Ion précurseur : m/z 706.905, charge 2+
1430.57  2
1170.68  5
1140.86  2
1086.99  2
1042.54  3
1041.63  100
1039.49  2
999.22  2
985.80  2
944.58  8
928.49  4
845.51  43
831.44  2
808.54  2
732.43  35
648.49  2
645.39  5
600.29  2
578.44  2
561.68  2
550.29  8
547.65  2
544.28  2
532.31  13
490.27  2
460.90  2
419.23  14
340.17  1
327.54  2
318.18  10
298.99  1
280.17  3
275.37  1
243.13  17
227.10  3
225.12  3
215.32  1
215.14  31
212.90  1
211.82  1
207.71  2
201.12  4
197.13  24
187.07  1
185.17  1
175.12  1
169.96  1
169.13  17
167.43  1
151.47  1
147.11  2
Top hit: EIEPVLSILTGGGK (99%)
Modifications: none | Calculated monoisotopic mass: 1411.7922 Da | Share of listed intensity explained: 85% | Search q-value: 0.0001 | Neutral mass: 1411.795 Da
Matched peaks: y1 (147.11), y4 (318.18), y5 (419.23), y6 (532.31), y7 (645.39), y8 (732.43), y9 (845.51), y10 (944.58), y11 (1041.63), y12 (1170.68), b2 (243.13), b2-H2O (225.12), b5-H2O (550.29), a2 (215.14), internal PV-CO (169.13), internal PV (197.13), internal LS (201.12), internal EP (227.10)

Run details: Sample origin: Mus musculus. Experimental condition: material: RNA pull-down eluate from differentiated neuronal cell lysate; extract: desthiobiotinylated RNA affinity purification. Enzyme used for proteolysis: trypsin. MS/MS acquired on Q Exactive HF. Processing: isotope clusters collapsed and converted to charge 1; other peaks left as measured.